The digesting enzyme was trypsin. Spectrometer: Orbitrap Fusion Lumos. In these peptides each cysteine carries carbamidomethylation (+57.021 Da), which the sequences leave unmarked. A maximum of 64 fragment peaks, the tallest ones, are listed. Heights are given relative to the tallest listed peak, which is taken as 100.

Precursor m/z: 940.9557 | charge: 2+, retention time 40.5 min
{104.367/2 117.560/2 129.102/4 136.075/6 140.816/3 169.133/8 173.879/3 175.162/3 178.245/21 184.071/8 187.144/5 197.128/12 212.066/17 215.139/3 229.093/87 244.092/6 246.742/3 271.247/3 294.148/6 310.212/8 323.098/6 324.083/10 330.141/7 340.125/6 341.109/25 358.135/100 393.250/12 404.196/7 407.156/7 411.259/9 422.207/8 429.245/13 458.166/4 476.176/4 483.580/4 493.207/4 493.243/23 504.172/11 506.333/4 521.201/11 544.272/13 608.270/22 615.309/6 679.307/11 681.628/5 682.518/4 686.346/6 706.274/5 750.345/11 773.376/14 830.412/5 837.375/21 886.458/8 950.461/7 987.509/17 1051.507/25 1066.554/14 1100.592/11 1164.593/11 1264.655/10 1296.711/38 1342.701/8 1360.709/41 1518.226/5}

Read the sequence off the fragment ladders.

The precursor has m/z 940.9557 and charge 2+, which gives a neutral mass of 1879.897 Da.

y-ion series, C-terminus onward, starting at 19.018 (water plus a proton):
y2 294.148: +275.130 = a gap, perhaps F + Q, or K + M(+15.99)
y3 422.207: +128.059 = Q
y4 493.243: +71.036 = A
y5 608.270: +115.027 = perhaps D
y6 679.307: +71.037 = A
y7 750.345: +71.038 = A
y8 837.375: +87.030 = S
y9 950.461: +113.086 = L/I
y10 1051.507: +101.046 = T
y11 1164.593: +113.086 = L/I
y13 1360.709: +196.116 = a gap, perhaps P + V
Spacing between the final y ion and MH+: 520.20 = a stretch of undetermined residues

Series: b; read from: N-terminus; start: a proton (1.007):
b2 229.093: +228.086 = a gap, perhaps M + P, or N + N
b3 358.135: +129.042 = E
b4 521.201: +163.066 = Y

Together the steps give (228.086 Da)EY(196.116 Da)LTLSAA(115.027 Da)AQ(275.130 Da), with each open stretch written as its mass. Leu and Ile weigh the same, so both are written L.

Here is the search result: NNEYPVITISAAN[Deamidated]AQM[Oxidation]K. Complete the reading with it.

228.086 Da is NN, whose residues add up to 228.086.
196.116 Da is PV, whose residues add up to 196.121.
115.027 Da is N[Deamidated], whose residues add up to 115.027.
275.130 Da is M[Oxidation]K, whose residues add up to 275.130.
Whole peptide: calculated 1879.899 Da, measured 1879.897.

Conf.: almost certain
Annotation: 129.102 -> y1-H2O+, 136.075 -> immonium Y, 169.133 -> internal PV-CO, 187.144 -> internal IT-CO, 197.128 -> internal PV, 212.066 -> b2-NH3+, 215.139 -> internal IT, 229.093 -> b2+, 244.092 -> internal NE, 294.148 -> y2+, 310.212 -> internal PVI, 330.141 -> a3+, 340.125 -> b3-H2O+, 341.109 -> b3-NH3+, 358.135 -> b3+, 404.196 -> y3-H2O+, 407.156 -> internal NEY, 411.259 -> internal PVIT, 422.207 -> y3+, 429.245 -> y4-CH4SO+, 493.207 -> a4+, 493.243 -> y4+, 504.172 -> b4-NH3+, 521.201 -> b4+, 544.272 -> y5-CH4SO+, 608.270 -> y5+, 615.309 -> y6-CH4SO+, 679.307 -> y6+, 686.346 -> y7-CH4SO+, 750.345 -> y7+, 773.376 -> y8-CH4SO+, 837.375 -> y8+, 886.458 -> y9-CH4SO+, 950.461 -> y9+, 987.509 -> y10-CH4SO+, 1051.507 -> y10+, 1100.592 -> y11-CH4SO+, 1164.593 -> y11+, 1296.711 -> y13-CH4SO+, 1342.701 -> y13-H2O+, 1360.709 -> y13+